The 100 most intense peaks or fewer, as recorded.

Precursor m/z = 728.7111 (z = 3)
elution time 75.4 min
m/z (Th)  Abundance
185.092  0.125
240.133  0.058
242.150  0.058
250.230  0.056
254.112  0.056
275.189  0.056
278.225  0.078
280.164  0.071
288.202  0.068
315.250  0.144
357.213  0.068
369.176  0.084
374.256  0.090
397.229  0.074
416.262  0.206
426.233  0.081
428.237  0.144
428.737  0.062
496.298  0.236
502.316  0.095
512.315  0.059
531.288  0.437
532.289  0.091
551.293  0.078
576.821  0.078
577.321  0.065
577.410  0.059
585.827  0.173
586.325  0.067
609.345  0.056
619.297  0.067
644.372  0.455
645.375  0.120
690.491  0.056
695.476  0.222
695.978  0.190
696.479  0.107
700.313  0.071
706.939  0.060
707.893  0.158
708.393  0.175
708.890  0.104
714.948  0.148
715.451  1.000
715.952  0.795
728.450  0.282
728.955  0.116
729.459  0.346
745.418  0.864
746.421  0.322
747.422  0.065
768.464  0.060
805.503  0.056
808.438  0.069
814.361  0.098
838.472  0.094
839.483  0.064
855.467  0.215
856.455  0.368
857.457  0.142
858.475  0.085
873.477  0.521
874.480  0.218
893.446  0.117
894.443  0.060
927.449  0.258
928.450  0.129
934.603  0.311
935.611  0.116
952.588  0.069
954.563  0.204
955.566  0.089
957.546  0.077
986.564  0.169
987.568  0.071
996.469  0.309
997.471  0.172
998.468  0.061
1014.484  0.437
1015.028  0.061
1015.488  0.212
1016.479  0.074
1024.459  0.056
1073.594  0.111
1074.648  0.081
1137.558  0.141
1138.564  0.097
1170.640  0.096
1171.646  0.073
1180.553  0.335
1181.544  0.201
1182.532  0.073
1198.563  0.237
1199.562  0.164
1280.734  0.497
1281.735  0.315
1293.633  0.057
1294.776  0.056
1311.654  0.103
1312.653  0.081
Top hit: [Carbamyl]-IFC[Carbamidomethyl]VHGGLSPSIQTLDQIR
Chance of being right: 99%
Could also be: -
Mods: carbamylation on the N-terminus and carbamidomethylation on C3 | Elemental formula: C95H154N28O29S | Monoisotopic mass: 2183.1157 Da | Mass error: -1.9 ppm | Share of listed intensity explained: 49% | Backbone bonds with an ion: 11 of 18
What each peak is: int(SP) 185.092, int(IQ) 242.150, y2 288.202, y3 416.262, int(PSIQ) 426.233, y7-H2O(2+) 428.237, y7-H2O(2+) M+1 428.737, y4 531.288, y4 M+1 532.289, y10-H2O(2+) 576.821, y10-H2O(2+) M+1 577.321, y10(2+) 585.827, y10(2+) M+1 586.325, y5 644.372, y5 M+1 645.375, y6 745.418, y6 M+1 746.421, y6 M+2 747.422, b7 814.361, y7-H2O 855.467, y7-NH3 856.455, y7-NH3 M+1 857.457, y7 873.477, y7 M+1 874.480, b8 927.449, b8 M+1 928.450, y8 986.564, y8 M+1 987.568, b9-H2O 996.469, b9-H2O M+1 997.471, b9-H2O M+2 998.468, b9 1014.484, b9 M+1 1015.488, y9 1073.594, y10 1170.640, y10 M+1 1171.646, b11-H2O 1180.553, b11 1198.563, b11 M+1 1199.562, b12-H2O 1293.633, b12 1311.654, b12 M+1 1312.653

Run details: This sample is of Homo sapiens origin. Enzyme: trypsin. The data were collected using HCD fragmentation.